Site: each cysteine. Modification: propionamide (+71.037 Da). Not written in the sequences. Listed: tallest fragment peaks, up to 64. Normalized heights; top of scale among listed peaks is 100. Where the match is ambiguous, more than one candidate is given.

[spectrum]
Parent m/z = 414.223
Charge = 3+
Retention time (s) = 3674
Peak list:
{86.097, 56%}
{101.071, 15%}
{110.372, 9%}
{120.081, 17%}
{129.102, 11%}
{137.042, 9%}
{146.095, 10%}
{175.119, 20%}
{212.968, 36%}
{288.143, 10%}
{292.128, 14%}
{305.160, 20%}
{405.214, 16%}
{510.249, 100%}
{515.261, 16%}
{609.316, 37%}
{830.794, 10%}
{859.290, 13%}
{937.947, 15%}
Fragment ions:
- y1, 175.12
- y4, 510.25
- y5, 609.32
- y5^2, 305.16
- b2, 292.13
- b3, 405.21
- b4-18, 515.26
- a1, 101.07
- imm L/I, 86.10
- imm F, 120.08
Sequence: QYLQVVGMFR
Est. probability: 99%
Chemical formula: C57H89N15O14S | Calculated mass: 1239.6434 Da | Matched intensity: 71% | Backbone bonds with an ion: 5 of 9 | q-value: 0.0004 | Order not shown by the fragments: Q1-Y2, Q4-V5, G7-F9

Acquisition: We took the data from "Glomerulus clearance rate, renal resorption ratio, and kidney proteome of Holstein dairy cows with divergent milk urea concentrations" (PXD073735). In terms of species, the sample is from Bos taurus. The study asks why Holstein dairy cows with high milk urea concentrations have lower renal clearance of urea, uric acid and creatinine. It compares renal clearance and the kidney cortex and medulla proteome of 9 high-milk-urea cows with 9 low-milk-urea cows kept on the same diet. The sample: strain: German Holstein; material: kidney cortex and medulla; medium: total mixed ration, 15% crude protein. enzyme=trypsin. MS instrument: Q Exactive HF.